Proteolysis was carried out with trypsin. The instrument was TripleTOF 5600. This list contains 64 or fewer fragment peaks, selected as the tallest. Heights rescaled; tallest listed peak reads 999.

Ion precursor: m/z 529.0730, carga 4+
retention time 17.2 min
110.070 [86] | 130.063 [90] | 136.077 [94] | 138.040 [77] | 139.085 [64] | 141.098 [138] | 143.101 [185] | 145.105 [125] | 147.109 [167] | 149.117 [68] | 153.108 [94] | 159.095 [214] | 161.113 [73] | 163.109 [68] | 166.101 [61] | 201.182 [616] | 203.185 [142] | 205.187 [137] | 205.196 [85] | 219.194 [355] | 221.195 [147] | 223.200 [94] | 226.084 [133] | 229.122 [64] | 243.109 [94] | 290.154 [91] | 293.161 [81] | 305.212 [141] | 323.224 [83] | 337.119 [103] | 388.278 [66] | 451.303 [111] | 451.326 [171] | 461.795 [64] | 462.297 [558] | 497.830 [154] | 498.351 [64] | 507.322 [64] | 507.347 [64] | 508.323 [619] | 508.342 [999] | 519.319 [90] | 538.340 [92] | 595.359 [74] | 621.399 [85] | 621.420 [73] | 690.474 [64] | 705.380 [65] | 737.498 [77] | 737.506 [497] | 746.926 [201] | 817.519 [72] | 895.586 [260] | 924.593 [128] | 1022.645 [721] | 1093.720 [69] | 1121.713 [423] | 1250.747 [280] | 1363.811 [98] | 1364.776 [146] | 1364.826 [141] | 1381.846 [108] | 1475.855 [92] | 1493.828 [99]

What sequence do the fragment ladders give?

Given a precursor m/z of 529.0730 and a charge of 4+, the neutral mass equals 2112.263 Da.

We read the y series from the C-terminus, starting from water plus a proton (19.018):
y1 451.326: +432.308 = K(+304.21)
y2 508.342: +57.016 = G
y3 621.420: +113.078 = L/I
Final y -> MH+: 1491.85 = a stretch that the mass alone does not identify

b fragments, read from the N-terminus, starting with one proton (1.007):
b1 737.506: +736.499 = K(+304.21) with the terminal +304.21
b3 1022.645: +285.139 = tentatively E + R, or V + W, order unknown
b4 1121.713: +99.068 = V
b5 1250.747: +129.034 = E

The complement of y 621.420 lies 242.11 from b 1250.747: tentatively E + L/I, or N + Q, order unknown

Putting the steps together: (itraq8)-K(itraq8)(285.139 Da)VE(242.11 Da)LGK(itraq8). This is not a full sequence. Mass does not tell L from I, so L stands for either.

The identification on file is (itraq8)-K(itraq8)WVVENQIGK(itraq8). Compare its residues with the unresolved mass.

285.139 = WV (calculated 285.148)
242.11 = NQ (calculated 242.102)
Whole peptide: calculated 2112.282 Da, measured 2112.263.

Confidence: 0.99
Labelled peaks: 159.095 [immonium W] | 243.109 [internal NQ] | 305.212 [tag ion] | 451.326 [y1] | 462.297 [b2(2+)] | 508.342 [y2] | 621.420 [y3] | 737.506 [b1] | 746.926 [b7(2+)] | 895.586 [a2] | 1022.645 [b3] | 1093.720 [a4] | 1121.713 [b4] | 1250.747 [b5] | 1364.826 [b6] | 1475.855 [b7-17]